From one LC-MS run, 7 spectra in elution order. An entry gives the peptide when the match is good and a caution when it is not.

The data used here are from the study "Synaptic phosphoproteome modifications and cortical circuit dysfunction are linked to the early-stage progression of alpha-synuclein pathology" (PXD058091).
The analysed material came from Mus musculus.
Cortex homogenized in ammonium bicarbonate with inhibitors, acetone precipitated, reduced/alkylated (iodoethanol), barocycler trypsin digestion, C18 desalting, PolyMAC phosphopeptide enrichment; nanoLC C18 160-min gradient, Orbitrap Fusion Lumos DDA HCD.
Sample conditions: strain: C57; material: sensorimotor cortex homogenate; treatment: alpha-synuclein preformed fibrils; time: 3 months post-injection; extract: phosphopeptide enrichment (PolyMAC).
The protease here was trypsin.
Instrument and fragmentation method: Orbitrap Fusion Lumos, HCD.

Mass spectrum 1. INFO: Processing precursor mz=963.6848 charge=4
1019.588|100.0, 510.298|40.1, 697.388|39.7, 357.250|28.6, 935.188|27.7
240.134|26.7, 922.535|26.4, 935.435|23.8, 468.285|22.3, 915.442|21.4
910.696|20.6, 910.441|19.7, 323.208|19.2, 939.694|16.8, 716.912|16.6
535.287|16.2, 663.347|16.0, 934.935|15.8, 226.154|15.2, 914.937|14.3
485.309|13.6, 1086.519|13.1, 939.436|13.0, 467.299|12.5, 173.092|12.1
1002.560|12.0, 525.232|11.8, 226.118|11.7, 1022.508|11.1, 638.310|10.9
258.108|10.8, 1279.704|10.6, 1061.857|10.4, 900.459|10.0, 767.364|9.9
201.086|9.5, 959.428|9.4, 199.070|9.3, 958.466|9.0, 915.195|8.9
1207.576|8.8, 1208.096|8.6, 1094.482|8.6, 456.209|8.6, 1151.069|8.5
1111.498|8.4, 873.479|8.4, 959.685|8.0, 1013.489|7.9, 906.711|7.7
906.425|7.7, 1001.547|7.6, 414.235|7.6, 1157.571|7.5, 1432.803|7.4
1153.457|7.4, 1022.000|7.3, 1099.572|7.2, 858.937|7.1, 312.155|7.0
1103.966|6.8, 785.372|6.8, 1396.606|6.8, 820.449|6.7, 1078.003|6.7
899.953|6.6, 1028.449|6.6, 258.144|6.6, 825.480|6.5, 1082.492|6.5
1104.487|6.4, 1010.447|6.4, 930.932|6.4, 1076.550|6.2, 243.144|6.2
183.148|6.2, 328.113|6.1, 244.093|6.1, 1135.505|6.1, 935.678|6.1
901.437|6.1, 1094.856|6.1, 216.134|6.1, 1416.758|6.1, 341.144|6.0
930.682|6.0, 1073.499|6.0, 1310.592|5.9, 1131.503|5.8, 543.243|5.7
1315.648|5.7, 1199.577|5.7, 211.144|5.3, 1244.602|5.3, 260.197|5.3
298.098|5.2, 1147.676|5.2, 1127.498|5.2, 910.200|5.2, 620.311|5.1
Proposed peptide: ES(ph)EKSLENETLNKEEDC(cam)HS(ph)PTSKPPKPDQPLK
Posterior probability: 0.55
Other possibilities: ESEKS(ph)LENETLNKEEDC(cam)HS(ph)PTSKPPKPDQPLK 0.25; ESEKSLENET(ph)LNKEEDC(cam)HS(ph)PTSKPPKPDQPLK 0.15
The site of the modification is ambiguous.
Precursor neutral mass: 3850.710 Da
Ions assigned (first sequence): y2 at 260.197, y3 at 357.250, y4 at 485.309, y6 at 697.388, y7 at 825.480, y8 at 922.535, y9 at 1019.588, y9²⁺ at 510.298, y10 at 1147.676, y13 at 1432.803, y13²⁺ at 716.912, y19²⁺ at 1135.505, y4-H2O at 467.299, y4-NH3 at 468.285, y9-NH3 at 1002.560, y18-H3PO4²⁺ at 1022.000, y19-H3PO4²⁺ at 1086.519, b2-H3PO4 at 199.070, b3-H3PO4 at 328.113, b4-H3PO4 at 456.209, b5-H3PO4 at 543.243, b7-H3PO4 at 785.372, b9-H3PO4 at 1028.449, prec-NH3⁴⁺ at 959.428, internal KPP at 323.208, internal PDQ at 341.144, internal PTSK at 414.235, internal PPKPD at 535.287, internal PPKPDQ at 663.347, prec-NH3⁴⁺ M+1 at 959.685, y18-H3PO4²⁺ M+1 at 1022.508

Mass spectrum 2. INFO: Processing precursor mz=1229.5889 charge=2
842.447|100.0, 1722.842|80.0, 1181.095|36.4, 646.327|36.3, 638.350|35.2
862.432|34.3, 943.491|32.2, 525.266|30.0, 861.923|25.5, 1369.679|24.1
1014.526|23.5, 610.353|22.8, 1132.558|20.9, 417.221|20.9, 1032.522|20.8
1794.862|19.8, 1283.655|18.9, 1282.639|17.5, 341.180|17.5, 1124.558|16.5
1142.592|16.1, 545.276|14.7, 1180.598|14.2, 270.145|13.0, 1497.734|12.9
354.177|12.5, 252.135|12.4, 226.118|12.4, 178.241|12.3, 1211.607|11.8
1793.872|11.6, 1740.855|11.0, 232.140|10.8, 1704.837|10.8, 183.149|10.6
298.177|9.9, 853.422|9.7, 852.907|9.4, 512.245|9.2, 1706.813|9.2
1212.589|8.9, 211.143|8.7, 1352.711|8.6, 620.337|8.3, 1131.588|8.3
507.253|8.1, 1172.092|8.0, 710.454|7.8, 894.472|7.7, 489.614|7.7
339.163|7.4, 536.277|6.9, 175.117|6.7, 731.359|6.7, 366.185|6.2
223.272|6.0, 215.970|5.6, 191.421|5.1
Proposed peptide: LPSPTAAPQQSAS(ph)QATPVTQGQGR
Posterior probability: 0.90
Other possibilities: LPSPTAAPQQS(ph)ASQATPVTQGQGR 0.05
The site of the modification is ambiguous.
Precursor mass error: -0.7 ppm; Precursor neutral mass: 2457.163 Da
Ions assigned (first sequence): y1 at 175.117, y2 at 232.140, y4 at 417.221, y5 at 545.276, y6 at 646.327, y8 at 842.447, y9 at 943.491, y10 at 1014.526, y11 at 1142.592, b2 at 211.143, b3 at 298.177, b7 at 638.350, y12-H3PO4 at 1211.607, y13-H3PO4 at 1282.639, y14-H3PO4 at 1369.679, y15-H3PO4 at 1497.734, y17-H3PO4 at 1722.842, y17-H3PO4²⁺ at 861.923, y18-H3PO4 at 1793.872, b7-H2O at 620.337, b12-H2O at 1131.588, b12-NH3 at 1132.558, b18-H2O at 1794.862, a2 at 183.149, a7 at 610.353, prec-H3PO4²⁺ at 1180.598, internal PQ at 226.118, internal PTA-H2O at 252.135, internal PTA at 270.145, internal PTAA at 341.180, internal PQQ at 354.177, internal PQQSA at 512.245, internal PSPTAA at 525.266, y17-H3PO4²⁺ M+1 at 862.432, prec-H3PO4²⁺ M+1 at 1181.095

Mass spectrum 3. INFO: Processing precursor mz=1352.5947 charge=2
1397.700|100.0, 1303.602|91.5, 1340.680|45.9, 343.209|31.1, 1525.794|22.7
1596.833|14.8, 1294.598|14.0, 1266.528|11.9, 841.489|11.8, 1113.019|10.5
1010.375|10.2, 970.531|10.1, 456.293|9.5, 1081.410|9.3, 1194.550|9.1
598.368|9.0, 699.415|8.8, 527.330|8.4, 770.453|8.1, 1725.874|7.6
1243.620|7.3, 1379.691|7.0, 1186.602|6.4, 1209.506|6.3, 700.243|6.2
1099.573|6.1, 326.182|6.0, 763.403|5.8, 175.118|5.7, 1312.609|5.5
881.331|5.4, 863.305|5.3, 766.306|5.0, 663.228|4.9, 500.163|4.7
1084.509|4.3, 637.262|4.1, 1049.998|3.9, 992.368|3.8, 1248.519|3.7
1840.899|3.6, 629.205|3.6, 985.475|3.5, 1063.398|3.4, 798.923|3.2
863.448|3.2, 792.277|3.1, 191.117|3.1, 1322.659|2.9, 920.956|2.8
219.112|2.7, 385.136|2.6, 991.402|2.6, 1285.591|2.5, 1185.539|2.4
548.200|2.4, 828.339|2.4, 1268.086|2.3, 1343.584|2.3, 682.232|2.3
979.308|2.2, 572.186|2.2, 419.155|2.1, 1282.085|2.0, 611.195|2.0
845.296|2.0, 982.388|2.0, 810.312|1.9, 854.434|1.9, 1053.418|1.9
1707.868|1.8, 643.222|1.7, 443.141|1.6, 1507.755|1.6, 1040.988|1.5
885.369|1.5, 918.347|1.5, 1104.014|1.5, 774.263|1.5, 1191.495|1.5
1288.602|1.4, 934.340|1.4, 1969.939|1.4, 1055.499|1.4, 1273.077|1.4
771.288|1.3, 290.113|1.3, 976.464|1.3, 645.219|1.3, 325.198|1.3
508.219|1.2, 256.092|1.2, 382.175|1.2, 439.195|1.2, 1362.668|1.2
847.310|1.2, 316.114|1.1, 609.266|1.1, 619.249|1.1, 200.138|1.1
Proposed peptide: AFYGS(ph)EEDEAKGPGSEEAATAALPAR
Posterior probability: 0.99
Precursor mass error: +1.7 ppm; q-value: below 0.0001; Precursor neutral mass: 2703.175 Da
Ions assigned: y1 at 175.118, y3 at 343.209, y4 at 456.293, y5 at 527.330, y6 at 598.368, y7 at 699.415, y8 at 770.453, y9 at 841.489, y10 at 970.531, y11 at 1099.573, y12 at 1186.602, y13 at 1243.620, y14 at 1340.680, y15 at 1397.700, y16 at 1525.794, y16²⁺ at 763.403, y17 at 1596.833, y17²⁺ at 798.923, y18 at 1725.874, y18²⁺ at 863.448, y19 at 1840.899, y19²⁺ at 920.956, y20 at 1969.939, y20²⁺ at 985.475, y21²⁺ at 1049.998, b2 at 219.112, b3 at 382.175, b4 at 439.195, b8 at 979.308, y3-H2O at 325.198, y3-NH3 at 326.182, y14-H2O at 1322.659, y15-H2O at 1379.691, y18-H2O at 1707.868, y18-H2O²⁺ at 854.434, y20-H2O²⁺ at 976.464, y21-H2O²⁺ at 1040.988, y22-H3PO4²⁺ at 1084.509, y23-H3PO4²⁺ at 1113.019, y24-H3PO4²⁺ at 1194.550, y25-H3PO4²⁺ at 1268.086, b5-H3PO4 at 508.219, b6-H3PO4 at 637.262, b7-H3PO4 at 766.306, b8-H3PO4 at 881.331, b9-H3PO4 at 1010.375, b10-H3PO4 at 1081.410, b11-H3PO4 at 1209.506, b12-H3PO4 at 1266.528, a2 at 191.117, prec-H3PO4²⁺ at 1303.602, prec-H2O²⁺ at 1343.584, internal AK at 200.138, internal DEA at 316.114

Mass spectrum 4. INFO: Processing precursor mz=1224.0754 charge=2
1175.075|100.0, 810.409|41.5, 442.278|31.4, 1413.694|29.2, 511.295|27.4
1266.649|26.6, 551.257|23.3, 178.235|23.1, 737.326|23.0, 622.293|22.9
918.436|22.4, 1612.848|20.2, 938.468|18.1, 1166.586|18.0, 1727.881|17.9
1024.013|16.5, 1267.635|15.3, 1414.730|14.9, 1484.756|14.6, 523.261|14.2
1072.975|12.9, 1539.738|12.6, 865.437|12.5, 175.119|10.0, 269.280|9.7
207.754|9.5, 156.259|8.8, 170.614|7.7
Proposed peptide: LGDQHADKAFSIQGAPSDS(ph)GPLR
Posterior probability: 0.95
Other possibilities: LGDQHADKAFSIQGAPS(ph)DSGPLR 0.05
The site of the modification is ambiguous.
Precursor mass error: +3.4 ppm; Precursor neutral mass: 2446.136 Da
Ions assigned (first sequence): y1 at 175.119, y4 at 442.278, b5 at 551.257, b6 at 622.293, b7 at 737.326, y5-H3PO4 at 511.295, y8-H3PO4 at 810.409, y10-H3PO4 at 938.468, y13-H3PO4 at 1266.649, y15-H3PO4 at 1484.756, y16-H3PO4 at 1612.848, y17-H3PO4 at 1727.881, b9-H2O at 918.436, a5 at 523.261, prec-H3PO4²⁺ at 1175.075

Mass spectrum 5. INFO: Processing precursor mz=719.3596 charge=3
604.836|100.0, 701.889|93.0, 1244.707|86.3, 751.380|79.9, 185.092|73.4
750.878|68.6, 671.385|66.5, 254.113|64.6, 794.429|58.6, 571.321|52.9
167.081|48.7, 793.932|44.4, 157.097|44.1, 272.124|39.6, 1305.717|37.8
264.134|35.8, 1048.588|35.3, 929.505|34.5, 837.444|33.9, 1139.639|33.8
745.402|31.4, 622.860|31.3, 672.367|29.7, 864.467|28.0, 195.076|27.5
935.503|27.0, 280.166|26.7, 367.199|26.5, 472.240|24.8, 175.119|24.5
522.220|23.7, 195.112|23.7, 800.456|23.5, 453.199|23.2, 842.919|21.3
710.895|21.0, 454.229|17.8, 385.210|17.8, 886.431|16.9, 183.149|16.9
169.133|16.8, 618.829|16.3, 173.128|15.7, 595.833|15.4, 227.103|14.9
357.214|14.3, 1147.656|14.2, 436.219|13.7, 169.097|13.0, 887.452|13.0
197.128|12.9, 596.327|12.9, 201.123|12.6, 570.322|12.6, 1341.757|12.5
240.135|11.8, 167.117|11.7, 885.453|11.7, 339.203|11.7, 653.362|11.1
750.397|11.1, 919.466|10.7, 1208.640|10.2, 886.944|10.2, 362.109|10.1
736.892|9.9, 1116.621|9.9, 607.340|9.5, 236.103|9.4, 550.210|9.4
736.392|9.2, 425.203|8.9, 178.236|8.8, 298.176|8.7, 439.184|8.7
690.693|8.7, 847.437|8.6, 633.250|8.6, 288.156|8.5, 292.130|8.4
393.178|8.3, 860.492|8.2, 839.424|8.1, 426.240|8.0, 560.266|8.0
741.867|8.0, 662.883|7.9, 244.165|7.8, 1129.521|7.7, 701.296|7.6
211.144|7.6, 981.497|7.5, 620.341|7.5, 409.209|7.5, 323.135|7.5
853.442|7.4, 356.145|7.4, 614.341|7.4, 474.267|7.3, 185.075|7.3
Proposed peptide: SPSLSPSPPS(ph)PIEKTPLGER
Posterior probability: 0.99
Precursor mass error: +0.4 ppm; Precursor neutral mass: 2155.057 Da
Ions assigned: y1 at 175.119, y4 at 474.267, y5 at 571.321, y6 at 672.367, y7 at 800.456, y8 at 929.505, y10 at 1139.639, y10²⁺ at 570.322, y13²⁺ at 750.878, y15²⁺ at 842.919, y16²⁺ at 886.431, b2 at 185.092, b3 at 272.124, b4 at 385.210, b5 at 472.240, y11-H3PO4²⁺ at 604.836, y12-H3PO4 at 1305.717, y12-H3PO4²⁺ at 653.362, y13-H3PO4²⁺ at 701.889, y13-H2O²⁺ at 741.867, y14-H3PO4²⁺ at 745.402, y15-H3PO4²⁺ at 793.932, y16-H3PO4²⁺ at 837.444, b2-H2O at 167.081, b3-H2O at 254.113, b4-H2O at 367.199, b5-H2O at 454.229, a2 at 157.097, a4 at 357.214, internal PP-CO at 167.117, internal SL-CO at 173.128, internal PI-CO at 183.149, internal PP at 195.112, internal SL at 201.123, internal PI at 211.144, internal PSL-H2O at 280.166, internal SLS at 288.156, internal PSL at 298.176, internal PPS(ph) at 362.109, y13²⁺ M+1 at 751.380, y15-H3PO4²⁺ M+1 at 794.429

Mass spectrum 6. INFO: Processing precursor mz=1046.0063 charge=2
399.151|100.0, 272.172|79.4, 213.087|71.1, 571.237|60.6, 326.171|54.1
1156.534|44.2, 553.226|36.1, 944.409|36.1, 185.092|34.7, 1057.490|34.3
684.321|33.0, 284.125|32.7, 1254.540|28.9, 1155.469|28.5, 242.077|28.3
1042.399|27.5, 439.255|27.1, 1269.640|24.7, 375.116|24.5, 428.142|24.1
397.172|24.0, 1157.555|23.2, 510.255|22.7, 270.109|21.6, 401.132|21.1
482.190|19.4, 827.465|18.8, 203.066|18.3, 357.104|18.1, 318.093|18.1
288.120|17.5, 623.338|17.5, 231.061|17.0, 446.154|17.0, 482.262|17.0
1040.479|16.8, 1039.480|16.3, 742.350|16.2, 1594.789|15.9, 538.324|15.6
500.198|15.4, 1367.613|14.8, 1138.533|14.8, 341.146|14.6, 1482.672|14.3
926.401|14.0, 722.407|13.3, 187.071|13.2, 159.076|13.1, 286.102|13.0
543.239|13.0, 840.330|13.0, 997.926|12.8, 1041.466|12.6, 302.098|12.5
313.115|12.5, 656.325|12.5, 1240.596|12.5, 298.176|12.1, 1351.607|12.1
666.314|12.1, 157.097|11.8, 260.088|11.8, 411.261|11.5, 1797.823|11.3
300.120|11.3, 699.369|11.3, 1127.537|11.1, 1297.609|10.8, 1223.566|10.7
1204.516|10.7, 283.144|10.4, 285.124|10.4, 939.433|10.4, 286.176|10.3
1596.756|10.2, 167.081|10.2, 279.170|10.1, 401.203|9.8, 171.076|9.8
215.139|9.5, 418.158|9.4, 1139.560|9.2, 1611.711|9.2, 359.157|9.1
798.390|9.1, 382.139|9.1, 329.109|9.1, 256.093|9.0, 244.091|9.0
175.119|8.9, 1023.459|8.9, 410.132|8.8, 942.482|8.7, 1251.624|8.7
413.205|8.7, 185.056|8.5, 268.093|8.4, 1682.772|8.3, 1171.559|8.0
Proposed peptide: LTPSPDIIVLSDNEASS(ph)PR
Posterior probability: 0.90
Other possibilities: LTPSPDIIVLSDNEAS(ph)SPR 0.05
The site of the modification is ambiguous.
Precursor mass error: +2.3 ppm; Precursor neutral mass: 2089.998 Da
Ions assigned (first sequence): y1 at 175.119, y2 at 272.172, y7 at 840.330, y9 at 1042.399, y10 at 1155.469, y11 at 1254.540, y12 at 1367.613, y12²⁺ at 684.321, b2 at 215.139, y7-H3PO4 at 742.350, y9-H3PO4 at 944.409, y10-H3PO4 at 1057.490, y12-H3PO4 at 1269.640, y15-H3PO4 at 1594.789

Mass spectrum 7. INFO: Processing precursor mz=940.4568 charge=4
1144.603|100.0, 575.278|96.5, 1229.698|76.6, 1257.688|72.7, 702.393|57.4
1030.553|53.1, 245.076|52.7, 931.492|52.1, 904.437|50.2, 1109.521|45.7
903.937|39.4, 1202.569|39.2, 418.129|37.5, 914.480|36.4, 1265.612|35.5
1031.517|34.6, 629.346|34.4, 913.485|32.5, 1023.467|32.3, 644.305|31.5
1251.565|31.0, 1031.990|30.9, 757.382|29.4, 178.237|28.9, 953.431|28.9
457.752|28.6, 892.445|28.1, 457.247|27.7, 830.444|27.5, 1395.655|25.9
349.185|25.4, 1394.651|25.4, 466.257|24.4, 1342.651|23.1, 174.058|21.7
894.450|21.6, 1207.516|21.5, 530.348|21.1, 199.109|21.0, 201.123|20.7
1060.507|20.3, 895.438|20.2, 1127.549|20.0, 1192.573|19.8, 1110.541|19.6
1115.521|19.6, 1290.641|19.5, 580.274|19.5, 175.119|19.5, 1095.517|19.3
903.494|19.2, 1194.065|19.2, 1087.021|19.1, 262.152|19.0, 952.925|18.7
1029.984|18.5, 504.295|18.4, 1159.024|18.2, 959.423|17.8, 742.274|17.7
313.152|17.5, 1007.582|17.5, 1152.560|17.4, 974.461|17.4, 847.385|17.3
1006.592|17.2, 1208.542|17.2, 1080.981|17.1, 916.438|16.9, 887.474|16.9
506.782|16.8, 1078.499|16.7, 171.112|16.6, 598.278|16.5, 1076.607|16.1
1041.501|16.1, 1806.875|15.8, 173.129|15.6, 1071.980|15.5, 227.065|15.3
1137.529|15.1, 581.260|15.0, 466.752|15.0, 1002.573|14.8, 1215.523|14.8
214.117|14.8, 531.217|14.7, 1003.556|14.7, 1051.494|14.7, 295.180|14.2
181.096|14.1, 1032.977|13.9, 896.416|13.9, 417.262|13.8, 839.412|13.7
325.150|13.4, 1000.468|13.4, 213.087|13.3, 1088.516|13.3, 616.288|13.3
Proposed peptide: RLFLGDQTVNLPTSGPGTPDSIEGVSQHLS(ph)PESSR
Posterior probability: 0.99
Precursor mass error: +0.9 ppm; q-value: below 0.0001; Precursor neutral mass: 3757.798 Da
Ions assigned: y1 at 175.119, y2 at 262.152, y3 at 349.185, y5 at 575.278, y6 at 742.274, y10 at 1207.516, y17²⁺ at 952.925, y24²⁺ at 1251.565, b3 at 417.262, b4 at 530.348, b6 at 702.393, b7 at 830.444, b8 at 931.492, b8²⁺ at 466.257, b9 at 1030.553, b10 at 1144.603, b11 at 1257.688, b11²⁺ at 629.346, b32³⁺ at 1137.529, y6-H3PO4 at 644.305, y7-H3PO4 at 757.382, y8-H3PO4 at 894.450, y10-H3PO4 at 1109.521, y12-H3PO4 at 1265.612, y13-H3PO4 at 1394.651, y17-H3PO4 at 1806.875, y17-H3PO4²⁺ at 903.937, y20-NH3²⁺ at 1071.980, y24-H3PO4²⁺ at 1202.569, b8-H2O at 913.485, b8-NH3 at 914.480, b8-H2O²⁺ at 457.247, b9-H2O²⁺ at 506.782, a9 at 1002.573, a11 at 1229.698, internal LG at 171.112, internal TV-CO at 173.129, internal PT-H2O at 181.096, internal PT at 199.109, internal TV at 201.123, internal PD at 213.087, internal VN at 214.117, internal GPGT at 313.152, b8-H2O²⁺ M+1 at 457.752, y17-H3PO4²⁺ M+1 at 904.437, y17²⁺ M+1 at 953.431, y13-H3PO4 M+1 at 1395.655